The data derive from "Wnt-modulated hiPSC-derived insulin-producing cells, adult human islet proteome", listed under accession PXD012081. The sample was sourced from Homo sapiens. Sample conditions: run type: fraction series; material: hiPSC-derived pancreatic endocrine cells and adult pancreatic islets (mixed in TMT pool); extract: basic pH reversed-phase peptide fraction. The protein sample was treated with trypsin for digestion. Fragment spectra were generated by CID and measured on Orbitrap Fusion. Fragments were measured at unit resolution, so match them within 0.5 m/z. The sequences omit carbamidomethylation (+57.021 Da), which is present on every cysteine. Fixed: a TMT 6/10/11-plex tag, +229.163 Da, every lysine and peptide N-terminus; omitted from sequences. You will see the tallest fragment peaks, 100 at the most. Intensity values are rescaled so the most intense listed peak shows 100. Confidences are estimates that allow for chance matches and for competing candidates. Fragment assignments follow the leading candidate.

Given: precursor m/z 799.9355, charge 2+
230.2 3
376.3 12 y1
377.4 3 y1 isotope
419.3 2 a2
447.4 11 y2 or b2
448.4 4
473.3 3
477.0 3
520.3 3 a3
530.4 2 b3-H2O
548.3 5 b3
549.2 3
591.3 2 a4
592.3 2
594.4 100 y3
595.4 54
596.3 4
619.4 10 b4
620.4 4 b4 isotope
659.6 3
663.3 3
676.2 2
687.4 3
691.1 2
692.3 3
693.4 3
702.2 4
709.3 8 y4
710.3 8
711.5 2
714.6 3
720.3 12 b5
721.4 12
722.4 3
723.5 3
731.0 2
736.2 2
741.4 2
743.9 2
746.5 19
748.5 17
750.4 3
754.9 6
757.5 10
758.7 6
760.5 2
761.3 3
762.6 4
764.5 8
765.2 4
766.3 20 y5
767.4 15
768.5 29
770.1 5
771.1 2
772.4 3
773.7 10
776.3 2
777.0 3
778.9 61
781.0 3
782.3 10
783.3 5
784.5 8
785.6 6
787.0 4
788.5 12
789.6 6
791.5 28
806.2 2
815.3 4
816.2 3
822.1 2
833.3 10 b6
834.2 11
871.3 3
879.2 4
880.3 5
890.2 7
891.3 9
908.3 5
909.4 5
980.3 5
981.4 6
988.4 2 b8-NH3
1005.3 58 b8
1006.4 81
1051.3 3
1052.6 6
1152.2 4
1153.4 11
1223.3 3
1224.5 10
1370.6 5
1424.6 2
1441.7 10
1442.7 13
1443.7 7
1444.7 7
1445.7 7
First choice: GCTATLGN[+0.9840]FAK
Probability correct: 0.99
Next best: none
Modifications: deamidation on N8
Molecular formula: C64[13C]8H117N15[15N]2O21S
Calculated mass: 1597.8540 Da
Mass error: +1.5 ppm
Backbone bonds with an ion: 7 of 10
Source protein: Small ribosomal subunit protein uS5 (RPS2, P15880)
Taxon: Homo sapiens